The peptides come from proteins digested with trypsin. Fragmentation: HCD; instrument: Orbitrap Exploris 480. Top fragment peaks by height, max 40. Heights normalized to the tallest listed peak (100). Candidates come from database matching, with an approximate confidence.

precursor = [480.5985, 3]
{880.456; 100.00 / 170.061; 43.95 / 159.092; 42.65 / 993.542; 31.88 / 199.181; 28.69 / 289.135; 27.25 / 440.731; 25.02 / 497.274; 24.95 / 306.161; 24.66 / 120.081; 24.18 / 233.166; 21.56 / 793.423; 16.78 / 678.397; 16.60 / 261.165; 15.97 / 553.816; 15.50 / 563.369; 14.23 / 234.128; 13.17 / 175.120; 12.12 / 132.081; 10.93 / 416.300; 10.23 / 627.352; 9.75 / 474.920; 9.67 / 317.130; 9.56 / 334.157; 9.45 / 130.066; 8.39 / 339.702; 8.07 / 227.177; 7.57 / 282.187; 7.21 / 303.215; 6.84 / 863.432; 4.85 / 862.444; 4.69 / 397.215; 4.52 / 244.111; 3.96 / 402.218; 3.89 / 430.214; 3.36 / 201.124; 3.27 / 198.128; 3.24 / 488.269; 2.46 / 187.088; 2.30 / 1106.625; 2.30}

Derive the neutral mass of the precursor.
The expression (m/z − 1.00728) × 3 evaluates to 1438.774 Da.

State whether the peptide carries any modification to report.
No modification to report.

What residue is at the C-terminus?
It is arginine (R).

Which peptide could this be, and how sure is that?
WFLISDDFLKR (99%)

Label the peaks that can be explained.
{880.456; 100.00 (y7) / 170.061; 43.95 (none) / 159.092; 42.65 (imm(W)) / 993.542; 31.88 (y8) / 199.181; 28.69 (internal LI-CO) / 289.135; 27.25 (none) / 440.731; 25.02 (y7^2) / 497.274; 24.95 (y8^2) / 306.161; 24.66 (a2) / 120.081; 24.18 (imm(F)) / 233.166; 21.56 (none) / 793.423; 16.78 (y6) / 678.397; 16.60 (y5) / 261.165; 15.97 (none) / 553.816; 15.50 (y9^2) / 563.369; 14.23 (y4) / 234.128; 13.17 (none) / 175.120; 12.12 (y1) / 132.081; 10.93 (none) / 416.300; 10.23 (y3) / 627.352; 9.75 (y10^2) / 474.920; 9.67 (p-NH3^3) / 317.130; 9.56 (none) / 334.157; 9.45 (b2) / 130.066; 8.39 (none) / 339.702; 8.07 (y5^2) / 227.177; 7.57 (internal LI) / 282.187; 7.21 (y4^2) / 303.215; 6.84 (y2) / 863.432; 4.85 (y7-NH3) / 862.444; 4.69 (y7-H2O) / 397.215; 4.52 (y6^2) / 244.111; 3.96 (none) / 402.218; 3.89 (none) / 430.214; 3.36 (none) / 201.124; 3.27 (internal IS) / 198.128; 3.24 (none) / 488.269; 2.46 (y8-H2O^2) / 187.088; 2.30 (none) / 1106.625; 2.30 (y9)}